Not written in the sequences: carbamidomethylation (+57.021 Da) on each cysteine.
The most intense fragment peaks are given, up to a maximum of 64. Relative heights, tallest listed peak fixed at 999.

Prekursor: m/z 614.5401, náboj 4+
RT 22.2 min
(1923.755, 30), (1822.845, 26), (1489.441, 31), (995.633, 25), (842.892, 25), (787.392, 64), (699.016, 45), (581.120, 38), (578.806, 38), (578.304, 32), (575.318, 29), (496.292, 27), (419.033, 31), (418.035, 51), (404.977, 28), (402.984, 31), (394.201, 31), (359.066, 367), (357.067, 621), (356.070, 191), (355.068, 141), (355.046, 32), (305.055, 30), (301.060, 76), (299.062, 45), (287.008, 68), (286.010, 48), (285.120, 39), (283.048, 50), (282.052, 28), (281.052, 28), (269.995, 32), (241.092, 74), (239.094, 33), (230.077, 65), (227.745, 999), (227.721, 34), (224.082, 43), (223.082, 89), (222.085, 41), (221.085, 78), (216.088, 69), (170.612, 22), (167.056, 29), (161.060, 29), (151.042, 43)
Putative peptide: GGDMSEEKPGNPTPTAVPDGENKK
Conf.: low
Not ruled out: none
Precursor neutral mass: 2454.131 Da
Labelled peaks:
(1923.755, 30) unknown, (1822.845, 26) unknown, (1489.441, 31) unknown, (995.633, 25) unknown, (842.892, 25) unknown, (787.392, 64) y7, (699.016, 45) y20^3, (581.120, 38) unknown, (578.806, 38) y11^2 13C, (578.304, 32) y11^2, (575.318, 29) y5, (496.292, 27) unknown, (419.033, 31) unknown, (418.035, 51) unknown, (404.977, 28) unknown, (402.984, 31) unknown, (394.201, 31) y7^2, (359.066, 367) unknown, (357.067, 621) unknown, (356.070, 191) unknown, (355.068, 141) unknown, (355.046, 32) unknown, (305.055, 30) unknown, (301.060, 76) unknown, (299.062, 45) unknown, (287.008, 68) unknown, (286.010, 48) unknown, (285.120, 39) unknown, (283.048, 50) unknown, (282.052, 28) unknown, (281.052, 28) unknown, (269.995, 32) unknown, (241.092, 74) unknown, (239.094, 33) unknown, (230.077, 65) b3, (227.745, 999) unknown, (227.721, 34) unknown, (224.082, 43) unknown, (223.082, 89) unknown, (222.085, 41) unknown, (221.085, 78) unknown, (216.088, 69) unknown, (170.612, 22) unknown, (167.056, 29) unknown, (161.060, 29) unknown, (151.042, 43) unknown

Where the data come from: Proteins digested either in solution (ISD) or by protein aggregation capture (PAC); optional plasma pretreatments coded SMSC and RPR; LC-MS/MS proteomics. The proteins had been digested by trypsin. Fragmentation: HCD.